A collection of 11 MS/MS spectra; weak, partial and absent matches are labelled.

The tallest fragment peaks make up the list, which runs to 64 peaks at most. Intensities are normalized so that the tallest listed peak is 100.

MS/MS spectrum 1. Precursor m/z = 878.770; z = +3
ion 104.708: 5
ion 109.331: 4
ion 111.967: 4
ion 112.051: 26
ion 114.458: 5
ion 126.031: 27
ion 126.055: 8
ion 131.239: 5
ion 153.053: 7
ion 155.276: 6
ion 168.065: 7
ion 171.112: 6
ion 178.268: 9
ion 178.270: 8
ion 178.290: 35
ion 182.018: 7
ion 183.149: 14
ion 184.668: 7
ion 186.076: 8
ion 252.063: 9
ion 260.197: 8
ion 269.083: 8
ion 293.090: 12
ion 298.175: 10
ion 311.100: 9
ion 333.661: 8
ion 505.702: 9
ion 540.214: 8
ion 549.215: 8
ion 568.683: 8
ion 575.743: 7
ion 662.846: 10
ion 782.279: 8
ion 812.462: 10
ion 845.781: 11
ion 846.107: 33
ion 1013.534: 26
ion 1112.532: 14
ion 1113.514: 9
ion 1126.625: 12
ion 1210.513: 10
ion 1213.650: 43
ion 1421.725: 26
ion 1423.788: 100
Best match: NSS[Phospho]REQLDSLPISLSNSNLTHIK via the M+1 peak
Assignment confidence: about even
Other candidates: NS[Phospho]SREQLDSLPISLSNSNLTHIK via the M+1 peak, about even
Too few site-determining ions to place the modification firmly.
Annotation under the best match: 260.197 = y2 +IK; 812.462 = y7; 1013.534 = y9 +SN; 1126.625 = y10 +L; 1213.650 = y11 +S; 1423.788 = y13 +PI; 782.279 = b6; 505.702 = b8 2+ +LD; 549.215 = b9 2+ +S; 1210.513 = b10 +L; 540.214 = b9-H2O 2+; 1112.532 = b10-H3PO4; 845.781 = precursor-H3PO4 3+; 298.175 = internal SLP; 846.107 = precursor-H3PO4 3+ isotope

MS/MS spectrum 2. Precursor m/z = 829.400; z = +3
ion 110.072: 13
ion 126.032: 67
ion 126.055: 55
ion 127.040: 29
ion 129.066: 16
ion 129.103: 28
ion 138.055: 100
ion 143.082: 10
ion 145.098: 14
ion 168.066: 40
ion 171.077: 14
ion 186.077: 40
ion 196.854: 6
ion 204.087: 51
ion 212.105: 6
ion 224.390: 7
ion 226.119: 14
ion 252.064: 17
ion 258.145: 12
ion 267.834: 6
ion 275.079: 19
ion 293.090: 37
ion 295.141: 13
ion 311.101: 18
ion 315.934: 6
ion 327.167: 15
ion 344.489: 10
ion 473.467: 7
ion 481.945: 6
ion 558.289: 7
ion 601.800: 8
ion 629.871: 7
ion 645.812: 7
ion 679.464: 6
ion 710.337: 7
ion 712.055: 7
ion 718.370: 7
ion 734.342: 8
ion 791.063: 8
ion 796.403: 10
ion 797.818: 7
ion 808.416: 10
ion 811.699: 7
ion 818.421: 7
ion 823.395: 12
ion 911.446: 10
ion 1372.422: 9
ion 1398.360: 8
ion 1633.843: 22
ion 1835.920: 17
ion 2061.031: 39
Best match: KES[Phospho]PQTTPTPSPSRVEQPSHSK via the M+1 peak
Assignment confidence: more likely than not
Annotation: 911.446 = y8; 718.370 = y13 2+; 1633.843 = y15 +PT; 1835.920 = y17 +TT; 2061.031 = y19 +PQ; 258.145 = b2 +KE; 129.103 = y1-H2O; 808.416 = y15-H2O 2+; 327.167 = b3-H3PO4; 796.403 = precursor-H3PO4 3+; 823.395 = precursor-NH3 3+; 110.072 = imm H

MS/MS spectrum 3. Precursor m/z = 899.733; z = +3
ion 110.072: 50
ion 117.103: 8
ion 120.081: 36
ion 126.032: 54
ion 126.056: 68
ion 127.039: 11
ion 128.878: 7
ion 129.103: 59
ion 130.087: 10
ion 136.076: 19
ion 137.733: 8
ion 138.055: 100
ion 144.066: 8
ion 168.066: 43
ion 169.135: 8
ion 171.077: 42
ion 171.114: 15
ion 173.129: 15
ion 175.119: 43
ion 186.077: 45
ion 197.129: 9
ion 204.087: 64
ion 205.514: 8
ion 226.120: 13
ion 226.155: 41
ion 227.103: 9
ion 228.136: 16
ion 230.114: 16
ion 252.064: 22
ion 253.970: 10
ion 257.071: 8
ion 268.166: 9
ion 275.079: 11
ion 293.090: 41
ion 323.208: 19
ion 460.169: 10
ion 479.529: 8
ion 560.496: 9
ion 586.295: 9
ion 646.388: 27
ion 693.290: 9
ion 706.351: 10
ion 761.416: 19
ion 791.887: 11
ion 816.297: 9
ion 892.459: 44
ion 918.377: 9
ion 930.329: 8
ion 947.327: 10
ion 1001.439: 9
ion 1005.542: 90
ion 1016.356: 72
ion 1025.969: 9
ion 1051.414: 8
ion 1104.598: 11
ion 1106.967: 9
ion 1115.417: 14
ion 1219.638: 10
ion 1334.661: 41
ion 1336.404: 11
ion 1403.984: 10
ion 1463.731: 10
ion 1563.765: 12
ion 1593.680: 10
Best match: RSSSS[Phospho]SSGMSVTQDDVLMDLETKR via the M+1 peak
Assignment confidence: less likely
Other candidates: RSSS[Phospho]SSSGMSVTQDDVLMDLETKR via the M+1 peak, less likely; RS[Phospho]SSSSSGMSVTQDDVLMDLETKR via the M+1 peak, less likely; RSS[Phospho]SSSSGMSVTQDDVLMDLETKR via the M+1 peak, less likely
Too few site-determining ions to place the modification firmly.
Annotation under the best match: 175.119 = y1 +R; 646.388 = y5; 761.416 = y6 +D; 892.459 = y7 +M; 1005.542 = y8 +L; 1104.598 = y9 +V; 1219.638 = y10 +D; 1334.661 = y11 +D; 1563.765 = y13 +TQ; 816.297 = b8; 947.327 = b9 +M; 1016.356 = b10-H2O; 1115.417 = b11-H2O; 1593.680 = b16-H3PO4; 460.169 = internal TQDD

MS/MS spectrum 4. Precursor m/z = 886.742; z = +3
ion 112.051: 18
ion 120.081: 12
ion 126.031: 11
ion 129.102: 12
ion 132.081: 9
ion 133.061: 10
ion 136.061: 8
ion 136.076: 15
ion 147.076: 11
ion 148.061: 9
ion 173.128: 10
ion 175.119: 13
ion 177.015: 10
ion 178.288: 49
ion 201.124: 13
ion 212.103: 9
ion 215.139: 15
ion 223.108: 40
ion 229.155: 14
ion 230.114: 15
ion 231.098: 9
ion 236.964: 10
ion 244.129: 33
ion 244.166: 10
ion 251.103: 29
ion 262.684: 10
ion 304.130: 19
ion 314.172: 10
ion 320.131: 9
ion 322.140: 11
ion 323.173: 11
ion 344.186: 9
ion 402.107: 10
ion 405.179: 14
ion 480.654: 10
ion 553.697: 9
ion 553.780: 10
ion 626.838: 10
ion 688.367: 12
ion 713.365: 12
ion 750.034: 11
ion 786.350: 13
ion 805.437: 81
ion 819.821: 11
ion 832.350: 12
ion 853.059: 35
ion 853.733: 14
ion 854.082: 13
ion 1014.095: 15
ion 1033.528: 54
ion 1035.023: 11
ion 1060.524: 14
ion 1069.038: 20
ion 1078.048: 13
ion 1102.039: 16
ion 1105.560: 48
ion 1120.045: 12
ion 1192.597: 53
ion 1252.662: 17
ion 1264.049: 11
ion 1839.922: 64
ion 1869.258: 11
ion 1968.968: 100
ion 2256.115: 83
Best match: S[Phospho]YATSVEDDPFIDAHIANELNKK via the M+1 peak
Assignment confidence: less likely
Other candidates: SYAT[Phospho]SVEDDPFIDAHIANELNKK via the M+1 peak, less likely; SYATS[Phospho]VEDDPFIDAHIANELNKK via the M+1 peak, less likely
Too few site-determining ions to place the modification firmly.
Annotation under the best match: 1252.662 = y11; 626.838 = y11 2+; 805.437 = y14 2+ +PFI; 1839.922 = y16 +DD; 1968.968 = y17 +E; 1078.048 = y19 2+ +SV; 2256.115 = y20 +T; 402.107 = b3 +S[Phospho]YA; 129.102 = y1-H2O; 1069.038 = y19-H2O 2+; 1120.045 = y20-NH3 2+; 304.130 = b3-H3PO4; 405.179 = b4-H3PO4; 120.081 = imm F; 136.076 = imm Y

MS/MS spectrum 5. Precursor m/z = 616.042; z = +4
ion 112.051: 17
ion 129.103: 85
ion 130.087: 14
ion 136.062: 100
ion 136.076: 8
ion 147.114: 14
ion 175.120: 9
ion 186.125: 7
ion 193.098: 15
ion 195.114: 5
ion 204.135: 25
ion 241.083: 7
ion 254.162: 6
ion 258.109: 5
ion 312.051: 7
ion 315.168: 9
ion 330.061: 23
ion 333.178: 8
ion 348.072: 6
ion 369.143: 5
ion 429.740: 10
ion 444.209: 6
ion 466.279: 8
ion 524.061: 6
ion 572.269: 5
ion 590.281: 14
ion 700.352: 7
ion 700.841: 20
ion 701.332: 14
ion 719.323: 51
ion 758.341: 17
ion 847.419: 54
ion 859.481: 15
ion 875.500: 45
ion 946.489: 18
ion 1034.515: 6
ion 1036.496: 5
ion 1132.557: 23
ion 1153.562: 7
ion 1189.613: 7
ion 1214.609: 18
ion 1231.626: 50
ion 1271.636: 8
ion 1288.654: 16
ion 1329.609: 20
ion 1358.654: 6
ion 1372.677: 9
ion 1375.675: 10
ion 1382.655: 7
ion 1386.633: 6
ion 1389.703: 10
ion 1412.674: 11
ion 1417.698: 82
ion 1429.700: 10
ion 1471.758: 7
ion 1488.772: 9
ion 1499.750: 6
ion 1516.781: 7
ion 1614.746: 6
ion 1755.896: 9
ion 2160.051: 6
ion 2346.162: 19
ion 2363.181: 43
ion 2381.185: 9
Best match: RPRPRPDSAT[Phospho]N[Deamidated]GEVKEEQEGK
Assignment confidence: highly likely
Explained intensity: 57%; Residues the ladder does not order: R1-P2, R3-D7, S8-N11, E17-Q18
Annotation: 147.114 = y1 +K; 204.135 = y2 +G; 333.178 = y3 +E; 590.281 = y5 +EQ; 719.323 = y6 +E; 847.419 = y7 +K; 946.489 = y8 +V; 1132.557 = y10 +GE; 254.162 = b2 +RP; 875.500 = b7; 1329.609 = b11; 1386.633 = b12 +G; 758.341 = b13 2+ +E; 1614.746 = b14 +V; 129.103 = y1-H2O; 130.087 = y1-NH3; 186.125 = y2-H2O; 315.168 = y3-H2O; 444.209 = y4-NH3; 572.269 = y5-H2O; 701.332 = y13-H3PO4 2+; 429.740 = b7-NH3 2+; 1231.626 = b11-H3PO4; 1288.654 = b12-H3PO4; 1417.698 = b13-H3PO4; 1516.781 = b14-H3PO4; 2160.051 = b19-H3PO4; 258.109 = internal EQ

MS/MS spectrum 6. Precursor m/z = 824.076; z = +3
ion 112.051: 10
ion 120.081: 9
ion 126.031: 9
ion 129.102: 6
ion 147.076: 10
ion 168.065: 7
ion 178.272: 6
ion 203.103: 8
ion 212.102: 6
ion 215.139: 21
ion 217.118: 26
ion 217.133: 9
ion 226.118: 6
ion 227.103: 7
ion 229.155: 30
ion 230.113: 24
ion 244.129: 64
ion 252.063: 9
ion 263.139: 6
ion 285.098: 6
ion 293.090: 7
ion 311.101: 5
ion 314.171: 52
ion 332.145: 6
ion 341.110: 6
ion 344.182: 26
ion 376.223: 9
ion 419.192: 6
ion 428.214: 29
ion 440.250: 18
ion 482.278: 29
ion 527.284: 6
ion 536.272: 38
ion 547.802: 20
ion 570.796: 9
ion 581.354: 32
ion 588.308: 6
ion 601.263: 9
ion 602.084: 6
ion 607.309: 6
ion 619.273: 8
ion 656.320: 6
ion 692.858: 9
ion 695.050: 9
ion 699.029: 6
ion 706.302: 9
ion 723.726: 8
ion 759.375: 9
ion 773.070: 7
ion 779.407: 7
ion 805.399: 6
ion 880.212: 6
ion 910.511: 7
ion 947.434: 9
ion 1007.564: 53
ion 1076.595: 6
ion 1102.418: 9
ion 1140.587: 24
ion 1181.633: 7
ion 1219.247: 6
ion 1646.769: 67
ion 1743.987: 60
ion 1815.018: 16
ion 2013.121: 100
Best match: DSSS[Phospho]PTAPRPIVSSPSEIVGHIR via the M+1 peak
Assignment confidence: more likely than not
Other candidates: DS[Phospho]SSPTAPRPIVSSPSEIVGHIR via the M+1 peak, less likely; DSS[Phospho]SPTAPRPIVSSPSEIVGHIR via the M+1 peak, less likely
Too few site-determining ions to place the modification firmly.
Annotation under the best match: 482.278 = y4; 581.354 = y5 +V; 910.511 = y8 +SEI; 1007.564 = y9 +P; 547.802 = y10 2+ +S; 1181.633 = y11 +S; 1743.987 = y16; 1815.018 = y17 +A; 2013.121 = y19 +PT; 1076.595 = y10-H2O

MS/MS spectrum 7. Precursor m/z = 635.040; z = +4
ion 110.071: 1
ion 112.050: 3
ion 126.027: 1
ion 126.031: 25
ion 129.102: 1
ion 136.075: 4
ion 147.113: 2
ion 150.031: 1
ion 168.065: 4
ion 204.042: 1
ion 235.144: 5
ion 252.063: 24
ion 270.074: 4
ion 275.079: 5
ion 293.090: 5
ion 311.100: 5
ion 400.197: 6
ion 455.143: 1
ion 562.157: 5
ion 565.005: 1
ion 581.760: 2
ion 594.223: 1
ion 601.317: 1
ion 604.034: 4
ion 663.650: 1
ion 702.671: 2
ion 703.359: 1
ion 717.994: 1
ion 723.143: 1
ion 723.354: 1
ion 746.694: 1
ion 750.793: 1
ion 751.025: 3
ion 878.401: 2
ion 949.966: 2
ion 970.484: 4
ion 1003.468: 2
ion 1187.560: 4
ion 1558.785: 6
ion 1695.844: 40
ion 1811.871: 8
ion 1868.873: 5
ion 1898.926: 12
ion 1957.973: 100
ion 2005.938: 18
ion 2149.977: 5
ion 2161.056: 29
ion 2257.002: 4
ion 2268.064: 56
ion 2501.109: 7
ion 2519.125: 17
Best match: none found

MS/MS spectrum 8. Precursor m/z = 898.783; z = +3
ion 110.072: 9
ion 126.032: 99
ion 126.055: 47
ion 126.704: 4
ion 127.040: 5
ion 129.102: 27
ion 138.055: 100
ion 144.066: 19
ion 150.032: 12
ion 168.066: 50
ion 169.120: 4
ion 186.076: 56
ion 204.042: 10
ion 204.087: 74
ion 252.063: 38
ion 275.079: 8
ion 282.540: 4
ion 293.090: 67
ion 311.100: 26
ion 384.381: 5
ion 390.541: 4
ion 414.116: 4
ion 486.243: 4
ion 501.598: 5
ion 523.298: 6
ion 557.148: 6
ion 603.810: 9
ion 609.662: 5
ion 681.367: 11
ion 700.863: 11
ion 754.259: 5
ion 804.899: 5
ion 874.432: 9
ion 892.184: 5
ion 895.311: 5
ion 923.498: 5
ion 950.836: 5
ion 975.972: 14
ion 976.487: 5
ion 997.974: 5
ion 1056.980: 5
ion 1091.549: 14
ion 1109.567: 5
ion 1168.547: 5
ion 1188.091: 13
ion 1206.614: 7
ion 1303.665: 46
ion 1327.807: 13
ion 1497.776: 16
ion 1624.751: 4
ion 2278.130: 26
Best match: YGPPPPPGHHGTPPPPPGHHGTPPPGR via the M+2 peak
Assignment confidence: highly likely
Explained intensity: 18%; Residues the ladder does not order: Y1-P3, P5-T12, P17-H20, G21-T22, P23-R27
Annotation: 523.298 = y5; 681.367 = y7 +GT; 1109.567 = y11; 1206.614 = y12 +P; 603.810 = y12 2+; 1303.665 = y13 +P; 700.863 = y14 2+ +P; 1497.776 = y15 +P; 2278.130 = y23; 1188.091 = y24 2+ +P; 1091.549 = y11-H2O; 110.072 = imm H

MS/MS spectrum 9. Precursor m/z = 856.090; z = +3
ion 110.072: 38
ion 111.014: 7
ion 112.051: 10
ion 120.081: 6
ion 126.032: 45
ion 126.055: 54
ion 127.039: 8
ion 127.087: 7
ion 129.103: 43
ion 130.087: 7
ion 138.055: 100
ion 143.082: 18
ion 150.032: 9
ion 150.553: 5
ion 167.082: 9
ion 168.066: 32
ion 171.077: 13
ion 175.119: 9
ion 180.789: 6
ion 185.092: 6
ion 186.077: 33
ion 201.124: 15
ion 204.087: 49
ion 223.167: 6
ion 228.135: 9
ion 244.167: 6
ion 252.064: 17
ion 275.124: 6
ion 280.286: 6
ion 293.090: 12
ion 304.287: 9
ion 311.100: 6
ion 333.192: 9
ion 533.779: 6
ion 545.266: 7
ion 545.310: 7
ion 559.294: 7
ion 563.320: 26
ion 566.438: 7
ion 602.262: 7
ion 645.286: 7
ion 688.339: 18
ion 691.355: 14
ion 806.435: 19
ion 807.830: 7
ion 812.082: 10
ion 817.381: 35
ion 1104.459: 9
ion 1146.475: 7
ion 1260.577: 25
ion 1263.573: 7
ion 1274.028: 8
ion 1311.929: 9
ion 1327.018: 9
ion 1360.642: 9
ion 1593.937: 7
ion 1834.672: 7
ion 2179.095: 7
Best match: KSSFIPSETQTVTDQVEEGNNVR via the M+1 peak
Assignment confidence: highly likely
Explained intensity: 17%; Residues the ladder does not order: K1-I5, P6-V12, T13-V16, G19-V22
Annotation: 175.119 = y1 +R; 559.294 = y5; 688.339 = y6 +E; 817.381 = y7 +E; 1260.577 = y11; 563.320 = b5; 143.082 = b3-H2O 2+; 545.310 = b5-H2O; 120.081 = imm F

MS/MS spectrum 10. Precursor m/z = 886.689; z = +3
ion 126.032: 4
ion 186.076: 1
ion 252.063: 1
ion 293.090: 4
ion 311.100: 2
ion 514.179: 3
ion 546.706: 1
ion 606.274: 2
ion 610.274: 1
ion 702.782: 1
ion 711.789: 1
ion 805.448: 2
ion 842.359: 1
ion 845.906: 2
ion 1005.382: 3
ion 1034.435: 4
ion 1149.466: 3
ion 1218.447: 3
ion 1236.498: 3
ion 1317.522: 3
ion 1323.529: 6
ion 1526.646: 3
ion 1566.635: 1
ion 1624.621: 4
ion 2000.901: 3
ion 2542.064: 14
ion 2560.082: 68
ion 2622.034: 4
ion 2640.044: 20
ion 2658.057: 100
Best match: RS[Phospho]QEGTEHSGSVSSN[Deamidated]GQNESDQEK
Assignment confidence: highly likely
Explained intensity: 53%; Residues the ladder does not order: R1-H8, G10-V12, G16-E19, S20-K24
Annotation: 606.274 = y5; 1034.435 = y9; 1149.466 = y10 +N[Deamidated]; 1236.498 = y11 +S; 1323.529 = y12 +S; 1566.635 = y15 +GSV; 1005.382 = b8; 546.706 = b9 2+ +S; 711.789 = b13 2+; 1624.621 = b15 +SN[Deamidated]; 311.100 = b5-NH3 2+; 1218.447 = b11-H2O; 1317.522 = b12-H2O; 702.782 = b13-H2O 2+; 1526.646 = b15-H3PO4; 2658.057 = precursor

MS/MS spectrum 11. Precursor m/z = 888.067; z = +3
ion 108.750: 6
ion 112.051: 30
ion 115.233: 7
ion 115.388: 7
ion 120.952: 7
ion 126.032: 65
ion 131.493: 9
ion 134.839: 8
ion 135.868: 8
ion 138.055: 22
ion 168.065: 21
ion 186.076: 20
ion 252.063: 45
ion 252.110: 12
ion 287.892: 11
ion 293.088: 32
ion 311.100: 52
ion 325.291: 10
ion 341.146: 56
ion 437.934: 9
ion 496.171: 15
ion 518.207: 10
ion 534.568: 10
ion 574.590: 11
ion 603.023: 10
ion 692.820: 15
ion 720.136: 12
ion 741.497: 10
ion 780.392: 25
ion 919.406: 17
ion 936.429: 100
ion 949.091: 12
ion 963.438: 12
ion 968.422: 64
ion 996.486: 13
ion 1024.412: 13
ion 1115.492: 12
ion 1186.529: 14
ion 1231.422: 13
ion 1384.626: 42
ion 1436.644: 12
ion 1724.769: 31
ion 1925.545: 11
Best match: NHNTINNQPQDPTAFGDNFAAM[Oxidation]AR via the M+2 peak
Assignment confidence: highly likely
Explained intensity: 39%; Residues the ladder does not order: N1-H2, N3-Q8, P9-D11, P12-T13, G16-R24
Annotation: 968.422 = y9; 1115.492 = y10 +F; 1186.529 = y11 +A; 1384.626 = y13 +PT; 692.820 = y13 2+; 1724.769 = y16 +PQD; 252.110 = b2 +NH; 936.429 = b8; 919.406 = b8-NH3; 341.146 = internal PQD

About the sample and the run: The sample analysed here came from Exaiptasia diaphana. Phosphoproteomics of the sea anemone Aiptasia comparing aposymbiotic (symbiont-free) and symbiotic anemones. The protease here was trypsin. The software merged each recognised isotope cluster into one peak at charge 1.